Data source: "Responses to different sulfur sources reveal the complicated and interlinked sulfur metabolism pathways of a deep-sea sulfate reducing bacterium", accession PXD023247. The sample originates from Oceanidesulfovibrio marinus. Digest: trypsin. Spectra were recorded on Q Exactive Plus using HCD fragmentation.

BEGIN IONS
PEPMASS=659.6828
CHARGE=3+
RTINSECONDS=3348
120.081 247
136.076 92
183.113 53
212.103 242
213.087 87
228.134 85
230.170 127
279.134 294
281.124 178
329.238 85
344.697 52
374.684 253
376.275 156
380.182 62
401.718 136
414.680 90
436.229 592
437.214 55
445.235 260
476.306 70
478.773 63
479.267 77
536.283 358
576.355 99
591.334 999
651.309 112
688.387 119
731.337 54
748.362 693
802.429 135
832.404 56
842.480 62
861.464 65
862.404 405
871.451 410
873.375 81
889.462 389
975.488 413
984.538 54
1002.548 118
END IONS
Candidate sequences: {"[+229.1629]-VFDPNSILNPDVFRD": "confident, 99%"}
Calculated monoisotopic mass: 1976.0206 Da; Intensity explained: 70%; Backbone bonds with an ion: 12 of 14; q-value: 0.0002; Source protein: D-lactate dehydrogenase (cytochrome) (DQK91_07970, A0A6P1ZIW2); Position in protein: 465-479; Protein's organism: Oceanidesulfovibrio marinus; Measured neutral mass: 1976.027 Da; Stretches of unproven order: F13-D15
Interpreted peaks: 591.334 [b3]; 748.362 [y6]; 975.488 [y8]; 871.451 [b6-H2O]; 862.404 [y7]; 889.462 [b6]; 536.283 [y4]; 374.684 [y6^2+]; 120.081 [F immonium]; 212.103 [internal-PN]; 802.429 [b5]; 230.170 [intact tag]; 688.387 [b4]; 1002.548 [b7]; 651.309 [y5]; 213.087 [internal-DP]; 329.238 [b1]; 228.134 [internal-LN]; 476.306 [b2]; 861.464 [a6]; 437.214 [y3]; 984.538 [b7-H2O]; 731.337 [y6-NH3]